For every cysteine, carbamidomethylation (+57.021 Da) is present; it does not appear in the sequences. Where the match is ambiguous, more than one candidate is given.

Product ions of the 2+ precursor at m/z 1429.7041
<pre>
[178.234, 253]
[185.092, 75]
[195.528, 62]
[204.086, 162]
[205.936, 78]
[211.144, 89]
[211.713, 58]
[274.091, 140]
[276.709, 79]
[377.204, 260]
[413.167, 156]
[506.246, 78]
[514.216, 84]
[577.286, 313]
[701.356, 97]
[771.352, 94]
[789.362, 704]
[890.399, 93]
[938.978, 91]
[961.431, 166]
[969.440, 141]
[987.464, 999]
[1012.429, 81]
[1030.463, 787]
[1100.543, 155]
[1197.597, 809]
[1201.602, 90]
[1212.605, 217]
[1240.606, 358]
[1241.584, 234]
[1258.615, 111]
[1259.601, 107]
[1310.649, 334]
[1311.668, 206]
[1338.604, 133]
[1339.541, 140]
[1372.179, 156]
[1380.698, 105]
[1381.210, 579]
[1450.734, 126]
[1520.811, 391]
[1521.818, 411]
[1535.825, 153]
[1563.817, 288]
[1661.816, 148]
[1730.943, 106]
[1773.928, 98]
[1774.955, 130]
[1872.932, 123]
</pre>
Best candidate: LTQDSRMES[Phospho]PIPILPLPTPDAETEK 0.99
PTMs: phosphorylation on S9
Calculated mass: 2857.3820 Da
Share of listed intensity explained: 68%
Bond coverage: 13 of 24
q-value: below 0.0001
Assigned peaks: 377.204: y3; 506.246: y4; 577.286: y5; 789.362: y7; 890.399: y8; 987.464: y9; 1100.543: y10; 1197.597: y11; 1520.811: y14; 1730.943: y16; 1258.615: y22++; 701.356: b6; 961.431: b8; 1661.816: b14; 1241.584: b22++; 771.352: y7-H2O; 969.440: y9-H2O; 1030.463: b9-H3PO4; 1240.606: b11-H3PO4; 1450.734: b13-H3PO4; 1563.817: b14-H3PO4; 1773.928: b16-H3PO4; 1380.698: precursor-H3PO4++; 211.144: internal-PI; 413.167: internal-PDAE; 514.216: internal-PDAET; 1521.818: y14 iso1

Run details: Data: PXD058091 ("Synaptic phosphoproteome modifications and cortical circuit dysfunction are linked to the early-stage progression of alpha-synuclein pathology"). The analysed material came from Mus musculus. Recorded for this sample: strain: C57; material: sensorimotor cortex homogenate; treatment: alpha-synuclein preformed fibrils; time: 3 months post-injection; extract: phosphopeptide enrichment (PolyMAC). Proteolysis was carried out with trypsin. These are HCD spectra acquired on Orbitrap Fusion Lumos.